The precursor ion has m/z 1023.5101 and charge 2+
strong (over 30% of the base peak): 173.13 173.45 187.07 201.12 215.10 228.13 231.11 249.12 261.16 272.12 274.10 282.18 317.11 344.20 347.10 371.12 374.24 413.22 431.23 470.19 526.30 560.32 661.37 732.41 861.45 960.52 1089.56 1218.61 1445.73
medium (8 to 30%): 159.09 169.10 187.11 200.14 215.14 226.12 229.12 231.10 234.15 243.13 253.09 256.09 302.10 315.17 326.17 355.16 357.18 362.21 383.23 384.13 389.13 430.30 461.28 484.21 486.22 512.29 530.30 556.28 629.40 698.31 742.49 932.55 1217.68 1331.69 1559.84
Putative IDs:
1. VN[Deamidated]GESINLEEVEATWLNK [high]
Modified residues: deamidation on N2
Calculated monoisotopic mass: 2044.9953 Da
Share of listed intensity explained: 37%
From protein: Phosphoribosylformylglycinamidine synthase (purL, D5RA32)
Residues: 933-950
Organism: Fusobacterium nucleatum
Observed mass: 2045.006 Da
Peak identities: imm(W) at 159.09, a2 at 187.11, b2 at 215.10, int GES-H2O at 256.09, y2 at 261.16, b3 at 272.12, int GES at 274.10, int N[Deamidated]GE at 302.10, int SIN at 315.17, int NLE at 357.18, y3 at 374.24, int N[Deamidated]GES at 389.13, b5-H2O at 470.19, int NLEE at 486.22, y4 at 560.32, y5 at 661.37, y6 at 732.41, y7 at 861.45, y8 at 960.52, y9 at 1089.56, y10 at 1218.61, y11 at 1331.69, y12 at 1445.73

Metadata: Derived from Fusobacterium nucleatum subsp. nucleatum ATCC 23726. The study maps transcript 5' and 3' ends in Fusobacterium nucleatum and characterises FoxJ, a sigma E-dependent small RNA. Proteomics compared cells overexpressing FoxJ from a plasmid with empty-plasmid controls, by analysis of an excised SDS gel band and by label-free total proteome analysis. Gel band excision with in-gel trypsin digestion, or reduction/alkylation, acetone precipitation, Lys-C/trypsin digestion of total protein; nanoLC-MS/MS on Orbitrap Fusion ETD with EASY-nLC 1000; MaxQuant label-free quantification. Conditions of this sample: strain: ATCC 23726; material: cells; genome: NZ_CP028109.1. The sample was digested using trypsin. Instrument: Orbitrap Fusion; fragmentation: HCD.